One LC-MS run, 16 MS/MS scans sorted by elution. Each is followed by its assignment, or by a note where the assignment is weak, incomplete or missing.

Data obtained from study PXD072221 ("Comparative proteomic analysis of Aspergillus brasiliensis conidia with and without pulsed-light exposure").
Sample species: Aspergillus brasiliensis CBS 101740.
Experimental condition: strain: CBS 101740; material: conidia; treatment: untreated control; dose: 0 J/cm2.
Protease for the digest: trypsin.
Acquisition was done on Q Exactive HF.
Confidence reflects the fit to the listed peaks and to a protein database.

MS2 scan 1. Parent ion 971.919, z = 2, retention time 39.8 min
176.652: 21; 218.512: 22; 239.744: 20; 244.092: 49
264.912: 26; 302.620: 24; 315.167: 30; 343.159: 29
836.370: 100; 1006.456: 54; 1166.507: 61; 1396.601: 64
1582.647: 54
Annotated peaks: 244.092 is b3-H2O; 343.159 is b4-H2O; 836.370 is y7; 1166.507 is y10; 1396.601 is y12; 1582.647 is y14
ID: SSSVGETEC[Carbamidomethyl]GIGNTC[Carbamidomethyl]AWK
Reliability: 60%
Runners-up: none in contention

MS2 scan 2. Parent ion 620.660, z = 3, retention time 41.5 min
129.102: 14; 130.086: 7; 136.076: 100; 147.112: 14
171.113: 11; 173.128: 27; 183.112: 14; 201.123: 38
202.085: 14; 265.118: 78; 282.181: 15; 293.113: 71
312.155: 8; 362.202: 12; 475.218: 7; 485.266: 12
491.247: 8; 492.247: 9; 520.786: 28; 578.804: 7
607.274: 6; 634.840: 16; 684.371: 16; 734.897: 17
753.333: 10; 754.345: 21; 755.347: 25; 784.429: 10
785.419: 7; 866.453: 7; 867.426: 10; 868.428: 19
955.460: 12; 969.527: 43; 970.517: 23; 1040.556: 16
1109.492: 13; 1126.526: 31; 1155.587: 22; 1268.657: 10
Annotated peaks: 129.102 is y1-H2O; 130.086 is y1-NH3; 136.076 is Imm-Y; 147.112 is y1; 173.128 is int VT-CO; 183.112 is int VT-H2O; 201.123 is int VT; 265.118 is a2; 293.113 is b2; 475.218 is b4-H2O; 485.266 is y8^2; 520.786 is y9^2; 634.840 is y11^2; 684.371 is y12^2; 734.897 is y13^2; 784.429 is y14^2; 969.527 is y8; 1040.556 is y9; 1155.587 is y10; 1268.657 is y11
ID: YEVTVIDAPGHRDFIK
Reliability: 99%
Runners-up: none in contention
PTMs: none
Monoisotopic mass: 1858.9577 Da
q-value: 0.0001

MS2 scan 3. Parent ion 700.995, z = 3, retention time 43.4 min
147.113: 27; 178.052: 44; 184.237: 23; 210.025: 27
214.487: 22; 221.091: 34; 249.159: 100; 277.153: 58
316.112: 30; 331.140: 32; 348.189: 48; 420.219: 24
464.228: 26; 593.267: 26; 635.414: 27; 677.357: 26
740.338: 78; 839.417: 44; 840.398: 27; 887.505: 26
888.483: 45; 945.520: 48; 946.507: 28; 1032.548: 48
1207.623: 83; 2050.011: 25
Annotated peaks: 147.113 is y1; 249.159 is a2; 277.153 is b2; 348.189 is b3; 420.219 is y7^2; 464.228 is y4; 593.267 is y5; 740.338 is y6; 839.417 is y7
ID: YIAAPSGSQNDSAVFETSEK
Reliability: 90%
Runners-up: none in contention
PTMs: none
Monoisotopic mass: 2099.9647 Da
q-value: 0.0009

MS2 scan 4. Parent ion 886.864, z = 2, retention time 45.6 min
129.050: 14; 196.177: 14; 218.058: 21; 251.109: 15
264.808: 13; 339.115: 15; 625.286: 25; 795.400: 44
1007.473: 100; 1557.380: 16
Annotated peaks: 218.058 is b2; 625.286 is y5; 795.400 is y7; 1007.473 is y9
ID: GC[Carbamidomethyl]FGNDDPDGIDTAYR
Reliability: 90%
Runners-up: none in contention
PTMs: carbamidomethylation on C2
Monoisotopic mass: 1771.7108 Da
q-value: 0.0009

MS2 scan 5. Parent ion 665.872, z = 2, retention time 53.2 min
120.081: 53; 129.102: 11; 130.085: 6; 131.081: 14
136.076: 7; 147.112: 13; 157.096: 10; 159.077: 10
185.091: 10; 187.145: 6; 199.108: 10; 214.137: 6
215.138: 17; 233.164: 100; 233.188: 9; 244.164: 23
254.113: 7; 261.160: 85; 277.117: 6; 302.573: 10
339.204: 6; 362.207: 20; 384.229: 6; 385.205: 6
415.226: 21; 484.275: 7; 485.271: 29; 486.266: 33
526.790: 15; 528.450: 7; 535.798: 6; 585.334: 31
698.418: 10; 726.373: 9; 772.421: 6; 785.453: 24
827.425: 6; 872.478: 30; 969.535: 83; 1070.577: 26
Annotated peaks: 120.081 is Imm-F; 129.102 is y1-H2O; 130.085 is y1-NH3; 147.112 is y1; 157.096 is int PS-CO; 185.091 is int PS; 187.145 is int LT-CO; 199.108 is int TP; 215.138 is int LT; 233.164 is a2; 244.164 is y2; 261.160 is b2; 362.207 is b3; 385.205 is int PSSL; 415.226 is y4; 484.275 is int PSSLV; 485.271 is y10^2; 486.266 is y5; 526.790 is y11-H2O^2; 535.798 is y11^2; 585.334 is y6; 698.418 is y7; 785.453 is y8; 872.478 is y9; 969.535 is y10; 1070.577 is y11
ID: FLTPSSLVAGNPK
Reliability: 99%
Runners-up: none in contention
PTMs: none
Monoisotopic mass: 1329.7293 Da
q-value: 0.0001

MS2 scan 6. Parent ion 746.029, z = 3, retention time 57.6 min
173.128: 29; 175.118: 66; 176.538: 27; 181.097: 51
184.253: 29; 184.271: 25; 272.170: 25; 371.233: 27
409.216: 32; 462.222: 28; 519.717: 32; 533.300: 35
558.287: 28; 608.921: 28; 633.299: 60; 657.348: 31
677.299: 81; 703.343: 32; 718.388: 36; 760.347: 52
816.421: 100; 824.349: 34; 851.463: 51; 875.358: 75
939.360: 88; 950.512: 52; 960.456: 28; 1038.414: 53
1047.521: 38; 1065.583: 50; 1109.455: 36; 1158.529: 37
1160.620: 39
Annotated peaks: 175.118 is y1; 519.717 is y9^2; 677.299 is y6; 816.421 is b8; 875.358 is y8-CH4SO; 939.360 is y8; 1038.414 is y9; 1109.455 is y10
ID: IPSAVGYQPTLAVDM[Oxidation]GGMQER
Reliability: 90%
Runners-up: none in contention
PTMs: oxidation on M15
Monoisotopic mass: 2235.0664 Da
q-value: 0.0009

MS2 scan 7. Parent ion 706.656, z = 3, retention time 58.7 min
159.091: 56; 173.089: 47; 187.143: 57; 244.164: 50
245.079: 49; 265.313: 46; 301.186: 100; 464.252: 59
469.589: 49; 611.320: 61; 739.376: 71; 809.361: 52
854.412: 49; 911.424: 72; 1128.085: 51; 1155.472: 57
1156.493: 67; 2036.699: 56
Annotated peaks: 159.091 is Imm-W; 244.164 is y2; 301.186 is y3; 464.252 is y4; 611.320 is y5; 739.376 is y7; 854.412 is y8; 911.424 is y9
ID: FKGDDWTIDEGDGAFYGPK
Reliability: 90%
Runners-up: none in contention
PTMs: none
Monoisotopic mass: 2116.9378 Da
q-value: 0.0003

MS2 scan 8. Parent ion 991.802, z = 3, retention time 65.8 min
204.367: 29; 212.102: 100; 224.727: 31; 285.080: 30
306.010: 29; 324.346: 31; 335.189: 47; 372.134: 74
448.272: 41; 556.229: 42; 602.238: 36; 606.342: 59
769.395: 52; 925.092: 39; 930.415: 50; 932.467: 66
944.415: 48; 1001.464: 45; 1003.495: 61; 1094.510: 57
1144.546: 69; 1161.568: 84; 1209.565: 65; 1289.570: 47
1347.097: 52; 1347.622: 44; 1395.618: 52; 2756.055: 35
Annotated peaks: 212.102 is int PN; 335.189 is y3; 448.272 is y4; 602.238 is int PNC[Carbamidomethyl]MV; 606.342 is y6; 769.395 is y7; 930.415 is y25^3; 932.467 is y8; 1001.464 is y19^2; 1003.495 is y9; 1094.510 is y20^2; 1144.546 is y11-NH3; 1161.568 is y11; 1209.565 is y22^2; 1289.570 is y23^2
ID: ALPNC[Carbamidomethyl]MVWRPADGNETSAAYYSALTSK
Reliability: 90%
Runners-up: none in contention
PTMs: carbamidomethylation on C5
Monoisotopic mass: 2972.3797 Da
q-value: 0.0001

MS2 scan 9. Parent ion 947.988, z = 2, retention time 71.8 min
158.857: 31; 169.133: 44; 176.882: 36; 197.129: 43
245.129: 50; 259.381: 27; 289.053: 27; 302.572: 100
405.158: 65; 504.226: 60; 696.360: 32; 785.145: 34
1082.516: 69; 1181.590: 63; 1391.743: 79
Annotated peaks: 169.133 is a2; 197.129 is b2; 245.129 is int PF; 405.158 is int PFC[Carbamidomethyl]; 504.226 is b4; 696.360 is y6; 1082.516 is y10; 1181.590 is y11; 1391.743 is y13
ID: VPFC[Carbamidomethyl]PIVGSEIYSAEVK
Reliability: 90%
Runners-up: none in contention
PTMs: carbamidomethylation on C4
Monoisotopic mass: 1893.9546 Da
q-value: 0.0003

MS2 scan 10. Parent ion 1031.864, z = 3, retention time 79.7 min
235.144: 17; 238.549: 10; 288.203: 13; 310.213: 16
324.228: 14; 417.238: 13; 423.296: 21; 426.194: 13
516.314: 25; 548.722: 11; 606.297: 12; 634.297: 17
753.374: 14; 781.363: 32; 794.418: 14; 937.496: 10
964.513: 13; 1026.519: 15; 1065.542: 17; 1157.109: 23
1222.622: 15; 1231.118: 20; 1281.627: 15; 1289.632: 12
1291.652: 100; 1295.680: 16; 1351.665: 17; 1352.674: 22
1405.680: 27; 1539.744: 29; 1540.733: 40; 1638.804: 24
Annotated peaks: 235.144 is a2; 288.203 is y2; 417.238 is y3; 426.194 is b3; 516.314 is y4; 634.297 is b5; 753.374 is a6; 781.363 is b6; 964.513 is y8; 1065.542 is y9; 1157.109 is y20^2; 1289.632 is b22^2; 1291.652 is y11; 1405.680 is y12
ID: YVYAHFPINVNIEKNPETGLYDVEIR
Reliability: 90%
Runners-up: none in contention
PTMs: none
Monoisotopic mass: 3092.5607 Da
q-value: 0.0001

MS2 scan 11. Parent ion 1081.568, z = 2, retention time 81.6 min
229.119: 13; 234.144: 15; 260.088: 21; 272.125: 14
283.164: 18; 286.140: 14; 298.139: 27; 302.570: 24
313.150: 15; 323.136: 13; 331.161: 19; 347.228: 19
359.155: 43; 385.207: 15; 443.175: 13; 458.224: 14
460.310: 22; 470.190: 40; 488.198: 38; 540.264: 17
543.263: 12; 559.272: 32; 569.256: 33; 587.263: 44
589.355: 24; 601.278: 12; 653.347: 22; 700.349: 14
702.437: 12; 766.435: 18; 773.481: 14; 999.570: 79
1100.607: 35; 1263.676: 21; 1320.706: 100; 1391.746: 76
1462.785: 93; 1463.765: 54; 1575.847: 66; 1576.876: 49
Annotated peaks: 229.119 is b2; 234.144 is y2; 260.088 is int SDG; 272.125 is int DGV; 298.139 is b3-H2O; 347.228 is y3; 359.155 is int VSDG; 385.207 is int DGVI; 460.310 is y4; 470.190 is b5-H2O; 488.198 is b5; 540.264 is int PEALE; 559.272 is a6; 569.256 is b6-H2O; 587.263 is b6; 589.355 is y5; 653.347 is int PEALEI; 700.349 is b7; 702.437 is y6; 773.481 is y7; 999.570 is y9; 1100.607 is y10; 1263.676 is y11; 1320.706 is y12; 1391.746 is y13; 1462.785 is y14; 1575.847 is y15
ID: EVSDGVIAAGYTPEALEILSK
Reliability: 99%
Runners-up: none in contention
PTMs: none
Monoisotopic mass: 2161.1154 Da
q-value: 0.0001

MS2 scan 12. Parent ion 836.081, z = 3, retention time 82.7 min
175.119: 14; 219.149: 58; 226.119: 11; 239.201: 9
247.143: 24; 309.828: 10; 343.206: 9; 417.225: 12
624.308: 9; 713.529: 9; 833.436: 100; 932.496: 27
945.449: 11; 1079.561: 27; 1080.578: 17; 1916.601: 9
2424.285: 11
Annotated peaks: 175.119 is y1; 219.149 is a2; 226.119 is int PQ; 247.143 is b2; 343.206 is y3; 417.225 is y7^2; 833.436 is y7; 932.496 is y8; 1079.561 is y9
ID: FVETGFWNFDALFVPQQHPAR
Reliability: 90%
Runners-up: none in contention
PTMs: none
Monoisotopic mass: 2505.2230 Da
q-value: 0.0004

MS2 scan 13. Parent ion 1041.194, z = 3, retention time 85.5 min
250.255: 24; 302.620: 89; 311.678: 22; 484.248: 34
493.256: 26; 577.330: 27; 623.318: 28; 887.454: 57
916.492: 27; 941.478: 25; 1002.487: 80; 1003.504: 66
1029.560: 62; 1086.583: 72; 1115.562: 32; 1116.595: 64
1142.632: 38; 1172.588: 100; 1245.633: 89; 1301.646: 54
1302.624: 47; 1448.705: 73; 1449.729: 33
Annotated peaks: 493.256 is b10-H2O^2; 577.330 is y5; 623.318 is b12^2; 887.454 is y7; 916.492 is b9; 1002.487 is y8; 1003.504 is b10; 1115.562 is y9; 1116.595 is b11; 1172.588 is y10; 1245.633 is b12; 1301.646 is y11; 1448.705 is y12
ID: RTLSSAAQTSIEIDSLFEGIDFYTSITR
Reliability: 90%
Runners-up: none in contention
PTMs: none
Monoisotopic mass: 3120.5615 Da
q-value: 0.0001

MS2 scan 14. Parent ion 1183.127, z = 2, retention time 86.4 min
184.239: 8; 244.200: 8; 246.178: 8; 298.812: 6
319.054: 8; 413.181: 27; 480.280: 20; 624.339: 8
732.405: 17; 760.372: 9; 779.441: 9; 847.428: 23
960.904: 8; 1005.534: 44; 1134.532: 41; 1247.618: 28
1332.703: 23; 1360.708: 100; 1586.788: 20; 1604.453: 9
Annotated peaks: 246.178 is y2; 413.181 is int PEW; 480.280 is y4; 732.405 is b6; 779.441 is y6; 847.428 is b7; 1005.534 is y8; 1134.532 is b10; 1247.618 is b11; 1332.703 is a12; 1360.708 is b12; 1586.788 is b14
ID: RVFITDDATDLIPEWLSFVK
Reliability: 90%
Runners-up: none in contention
PTMs: none
Monoisotopic mass: 2364.2365 Da
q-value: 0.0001

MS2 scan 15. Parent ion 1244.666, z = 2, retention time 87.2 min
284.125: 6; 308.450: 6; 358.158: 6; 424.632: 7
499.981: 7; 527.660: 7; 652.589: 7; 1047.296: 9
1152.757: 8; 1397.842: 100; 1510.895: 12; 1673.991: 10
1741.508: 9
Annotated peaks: 358.158 is int LED; 1397.842 is y13; 1510.895 is y14; 1673.991 is y15
ID: AELEDEQYIPLSSTLEGLVILR
Reliability: 60%
Runners-up: none in contention

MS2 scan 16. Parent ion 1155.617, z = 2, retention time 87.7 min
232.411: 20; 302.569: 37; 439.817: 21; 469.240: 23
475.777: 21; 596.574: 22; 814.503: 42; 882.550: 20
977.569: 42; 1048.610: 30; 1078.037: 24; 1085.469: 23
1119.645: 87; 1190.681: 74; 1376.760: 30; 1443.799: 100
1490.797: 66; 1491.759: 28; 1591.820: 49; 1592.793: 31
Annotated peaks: 814.503 is y8; 977.569 is y9; 1048.610 is y10; 1119.645 is y11; 1190.681 is y12; 1376.760 is y13; 1490.797 is y14
ID: YGITNGLTNWAAAYATGLLLAR
Reliability: 90%
Runners-up: none in contention
PTMs: none
Monoisotopic mass: 2309.2168 Da
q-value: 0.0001